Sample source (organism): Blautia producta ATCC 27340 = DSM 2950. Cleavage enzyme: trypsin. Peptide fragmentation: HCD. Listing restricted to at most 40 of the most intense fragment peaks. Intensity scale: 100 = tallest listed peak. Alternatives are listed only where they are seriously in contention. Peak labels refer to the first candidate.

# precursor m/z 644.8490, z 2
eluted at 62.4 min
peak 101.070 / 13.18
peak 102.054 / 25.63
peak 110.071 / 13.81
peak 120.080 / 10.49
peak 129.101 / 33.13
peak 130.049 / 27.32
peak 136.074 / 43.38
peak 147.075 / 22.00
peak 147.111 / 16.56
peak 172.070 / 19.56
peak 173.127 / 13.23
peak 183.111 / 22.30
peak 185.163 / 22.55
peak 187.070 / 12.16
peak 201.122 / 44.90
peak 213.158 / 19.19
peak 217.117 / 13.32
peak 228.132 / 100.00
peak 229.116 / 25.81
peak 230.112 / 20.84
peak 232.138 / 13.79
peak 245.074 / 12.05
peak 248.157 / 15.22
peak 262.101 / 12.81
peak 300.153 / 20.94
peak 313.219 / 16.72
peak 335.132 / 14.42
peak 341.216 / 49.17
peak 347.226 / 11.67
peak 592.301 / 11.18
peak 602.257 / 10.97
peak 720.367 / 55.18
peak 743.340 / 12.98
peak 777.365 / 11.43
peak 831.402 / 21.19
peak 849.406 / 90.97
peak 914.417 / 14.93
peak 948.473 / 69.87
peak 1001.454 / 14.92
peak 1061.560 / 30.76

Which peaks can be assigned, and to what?
147.111 y1 +K; 248.157 y2 +T; 347.226 y3 +V; 720.367 y7; 849.406 y8 +E; 948.473 y9 +V; 1061.560 y10 +L; 228.132 b3 +GAV; 341.216 b4 +L; 129.101 y1-H2O; 831.402 y8-H2O; 101.070 a2; 313.219 a4; 173.127 internal-VT-CO; 183.111 internal-VT-H2O; 185.163 internal-VL-CO; 187.070 internal-EG; 201.122 internal-VT; 213.158 internal-VL; 229.116 internal-VE; 102.054 Imm-E

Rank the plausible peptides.
GAVLVEGANMVTK
Assignment confidence: very high